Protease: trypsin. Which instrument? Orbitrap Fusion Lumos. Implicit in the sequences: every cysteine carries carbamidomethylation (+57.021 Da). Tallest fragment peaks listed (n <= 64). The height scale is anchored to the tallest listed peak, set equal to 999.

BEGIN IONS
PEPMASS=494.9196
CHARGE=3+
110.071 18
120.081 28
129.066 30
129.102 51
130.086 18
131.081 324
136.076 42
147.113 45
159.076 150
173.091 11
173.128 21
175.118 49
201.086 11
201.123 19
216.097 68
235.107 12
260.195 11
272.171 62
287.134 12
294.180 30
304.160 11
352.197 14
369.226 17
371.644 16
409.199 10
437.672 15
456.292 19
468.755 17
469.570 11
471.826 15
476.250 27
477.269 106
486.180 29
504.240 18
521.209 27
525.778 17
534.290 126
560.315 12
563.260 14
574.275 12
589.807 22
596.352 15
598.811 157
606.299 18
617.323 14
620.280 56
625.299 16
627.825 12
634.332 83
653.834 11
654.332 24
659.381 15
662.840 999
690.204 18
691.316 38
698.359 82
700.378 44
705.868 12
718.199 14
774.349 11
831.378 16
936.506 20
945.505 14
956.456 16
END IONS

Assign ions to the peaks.
175.118,y_1
272.171,y_2
369.226,y_3
700.378,y_6
477.269,y_8++
534.290,y_9++
598.811,y_10++
634.332,y_11++
662.840,y_12++
698.359,y_13++
159.076,b_2
216.097,b_3
287.134,b_4
606.299,b_12++
352.197,y_3-NH3
936.506,y_8-NH3
468.755,y_8-NH3++
525.778,y_9-NH3++
589.807,y_10-H2O++
653.834,y_12-H2O++
654.332,y_12-NH3++
131.081,a_2
129.066,AG internal
173.091,AE-CO internal
201.086,AE internal
235.107,FS internal
120.081,imm F

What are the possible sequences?
SAGAENPRPFSPPR
Certainty: confident, 99%

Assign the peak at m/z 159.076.
mz=159.076; ion=b_2; description=the first 2 residues (SA), charge 1+

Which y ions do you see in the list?
y1, y2, y3, y6, y8, y9, y10, y11, y12 and y13.